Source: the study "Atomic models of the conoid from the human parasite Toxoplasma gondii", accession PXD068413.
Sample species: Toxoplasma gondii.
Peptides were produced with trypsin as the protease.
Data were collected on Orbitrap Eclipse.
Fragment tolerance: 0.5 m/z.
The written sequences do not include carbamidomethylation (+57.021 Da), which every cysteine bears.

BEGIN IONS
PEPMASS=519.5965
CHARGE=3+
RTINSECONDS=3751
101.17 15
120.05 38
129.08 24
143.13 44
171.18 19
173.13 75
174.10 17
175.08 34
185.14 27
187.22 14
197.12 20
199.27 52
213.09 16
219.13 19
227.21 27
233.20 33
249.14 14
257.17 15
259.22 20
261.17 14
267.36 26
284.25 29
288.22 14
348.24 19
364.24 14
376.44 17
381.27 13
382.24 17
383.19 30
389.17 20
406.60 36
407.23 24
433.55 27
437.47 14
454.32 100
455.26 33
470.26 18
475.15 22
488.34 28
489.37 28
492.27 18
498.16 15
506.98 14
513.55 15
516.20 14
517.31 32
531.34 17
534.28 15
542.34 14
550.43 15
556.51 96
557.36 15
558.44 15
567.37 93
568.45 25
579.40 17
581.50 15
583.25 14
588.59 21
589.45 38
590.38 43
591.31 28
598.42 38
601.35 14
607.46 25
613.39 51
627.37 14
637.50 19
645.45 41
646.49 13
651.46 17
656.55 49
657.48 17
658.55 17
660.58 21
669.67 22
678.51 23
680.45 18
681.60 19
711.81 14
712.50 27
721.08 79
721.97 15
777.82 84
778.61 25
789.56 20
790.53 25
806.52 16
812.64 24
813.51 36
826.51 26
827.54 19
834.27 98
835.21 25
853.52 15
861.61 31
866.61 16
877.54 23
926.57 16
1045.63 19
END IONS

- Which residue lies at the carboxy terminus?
  Arginine (R)

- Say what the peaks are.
  175.08: y1 +R
383.19: y3 +AH
454.32: y4 +A
567.37: y5 +L
680.45: y6 +L
376.44: y7 2+ +A
866.61: y8 +D
219.13: b2 +M(+15.99)A
348.24: b3 +E
120.05: a1
455.26: y4 iso1
568.45: y5 iso1

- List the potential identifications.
  M(+15.99)AEETLDALLAAHR, 99%

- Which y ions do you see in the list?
  y1, y3, y4, y5, y6, y7 and y8.